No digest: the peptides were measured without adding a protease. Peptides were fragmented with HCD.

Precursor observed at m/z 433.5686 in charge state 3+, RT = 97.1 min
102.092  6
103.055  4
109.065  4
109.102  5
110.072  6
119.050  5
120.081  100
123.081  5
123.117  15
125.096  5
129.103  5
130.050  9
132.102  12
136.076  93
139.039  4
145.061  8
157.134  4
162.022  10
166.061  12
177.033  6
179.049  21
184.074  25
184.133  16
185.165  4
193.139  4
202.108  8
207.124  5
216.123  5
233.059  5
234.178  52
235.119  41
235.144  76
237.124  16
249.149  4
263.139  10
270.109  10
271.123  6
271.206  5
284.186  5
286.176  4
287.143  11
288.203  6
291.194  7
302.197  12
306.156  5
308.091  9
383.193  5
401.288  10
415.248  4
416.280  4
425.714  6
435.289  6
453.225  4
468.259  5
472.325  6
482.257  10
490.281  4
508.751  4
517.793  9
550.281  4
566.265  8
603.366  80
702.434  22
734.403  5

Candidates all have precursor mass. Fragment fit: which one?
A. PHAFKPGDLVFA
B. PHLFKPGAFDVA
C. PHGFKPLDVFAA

A, sequence PHAFKPGDLVFA. Matched ions (b and y): 6 for A, 1 for B and 1 for C.

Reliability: 99%
Peak labels: imm H 110.072, imm F 120.081, a2 207.124, b2 235.119, y2 237.124, int PGD 270.109, b3 306.156, int PGDL 383.193, b8^2 425.714, b4 453.225, b9^2 482.257